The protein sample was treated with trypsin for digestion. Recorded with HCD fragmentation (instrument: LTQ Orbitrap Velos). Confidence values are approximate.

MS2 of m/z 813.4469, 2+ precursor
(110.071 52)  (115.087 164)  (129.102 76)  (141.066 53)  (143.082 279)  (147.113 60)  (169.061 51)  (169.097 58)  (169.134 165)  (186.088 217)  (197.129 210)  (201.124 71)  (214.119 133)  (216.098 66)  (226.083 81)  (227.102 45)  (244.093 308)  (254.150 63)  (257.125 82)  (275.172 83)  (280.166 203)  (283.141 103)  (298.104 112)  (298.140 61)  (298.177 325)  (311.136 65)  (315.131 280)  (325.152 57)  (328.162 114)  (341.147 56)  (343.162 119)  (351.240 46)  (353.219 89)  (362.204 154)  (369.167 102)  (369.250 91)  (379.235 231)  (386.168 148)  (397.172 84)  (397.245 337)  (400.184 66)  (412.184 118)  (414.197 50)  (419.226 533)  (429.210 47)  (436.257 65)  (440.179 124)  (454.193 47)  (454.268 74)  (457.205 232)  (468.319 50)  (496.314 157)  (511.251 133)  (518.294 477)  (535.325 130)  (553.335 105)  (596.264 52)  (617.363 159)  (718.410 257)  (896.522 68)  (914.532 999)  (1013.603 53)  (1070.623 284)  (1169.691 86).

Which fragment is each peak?
115.087 a2; 129.102 y1-18; 143.082 b2; 147.113 y1; 169.134 internal VP-28; 186.088 internal AN; 197.129 internal VP; 201.124 y2-17; 214.119 b3; 216.098 internal SGA; 226.083 internal NE-18; 244.093 internal NE; 254.150 internal GVP; 257.125 internal AAN; 275.172 y3; 280.166 internal PVT-18; 298.177 internal PVT; 311.136 b4-17; 315.131 internal ANE; 325.152 internal NEV-18; 328.162 b4; 343.162 internal NEV; 353.219 internal VGVP; 362.204 y4; 386.168 internal AANE; 397.245 internal VPVT; 400.184 internal NEVG; 414.197 internal ANEV; 419.226 y5; 429.210 a5; 440.179 b5-17; 457.205 b5; 496.314 internal PVTVV; 518.294 y6; 553.335 internal PVTVVG; 596.264 b7-17; 617.363 y7; 718.410 y8; 896.522 y10-18; 914.532 y10; 1013.603 y11; 1070.623 y12; 1169.691 y13

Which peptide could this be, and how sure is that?
1. AAANEVGVPVTVVGSGAK, 99%

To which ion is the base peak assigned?
That's y10 at m/z 914.532, in other words the last 10 residues (PVTVVGSGAK), charge 1+.

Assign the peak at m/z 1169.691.
The ion at m/z 1169.691 is y13, corresponding to the last 13 residues (VGVPVTVVGSGAK), charge 1+.

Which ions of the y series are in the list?
y1, y3, y4, y5, y6, y7, y8, y10, y11, y12 and y13.

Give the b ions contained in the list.
b2, b3, b4 and b5.